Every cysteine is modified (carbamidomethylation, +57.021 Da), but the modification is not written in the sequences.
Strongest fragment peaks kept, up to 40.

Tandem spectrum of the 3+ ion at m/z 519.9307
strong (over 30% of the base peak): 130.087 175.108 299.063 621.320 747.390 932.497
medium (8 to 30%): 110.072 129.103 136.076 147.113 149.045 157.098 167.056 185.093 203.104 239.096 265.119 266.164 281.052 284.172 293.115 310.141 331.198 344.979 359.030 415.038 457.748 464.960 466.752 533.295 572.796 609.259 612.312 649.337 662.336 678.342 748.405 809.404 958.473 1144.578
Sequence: TTGGPPDPSDIHVHK, probability 99%
Modifications: none; Precursor mass error: +7.7 ppm; Explained intensity: 50%; Source protein: COP9 signalosome complex subunit 6 (COPS6, Q7L5N1); Position in protein: 126-140; Taxon: Homo sapiens; Precursor neutral mass: 1556.770 Da; Order not fixed by the main ion series: P6-D7, P8-S9, D10-V13
Peak labels:
| m/z | ion |
|---|---|
| 110.072 | Imm-H |
| 129.103 | y1-H2O+ |
| 130.087 | y1-NH3+ |
| 147.113 | y1+ |
| 175.108 | a2+ |
| 185.093 | b2-H2O+ |
| 203.104 | b2+ |
| 266.164 | y2-H2O+ |
| 284.172 | y2+ |
| 310.141 | int. PPD |
| 457.748 | y8-H2O++ |
| 466.752 | y8++ |
| 572.796 | y10++ |
| 612.312 | y11-H2O++ |
| 621.320 | y11++ |
| 649.337 | int. PSDIHV |
| 678.342 | y13++ |
| 748.405 | y6+ |
| 932.497 | y8+ |
| 1144.578 | y10+ |

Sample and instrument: Sample origin: Homo sapiens. Fragmentation was done with HCD.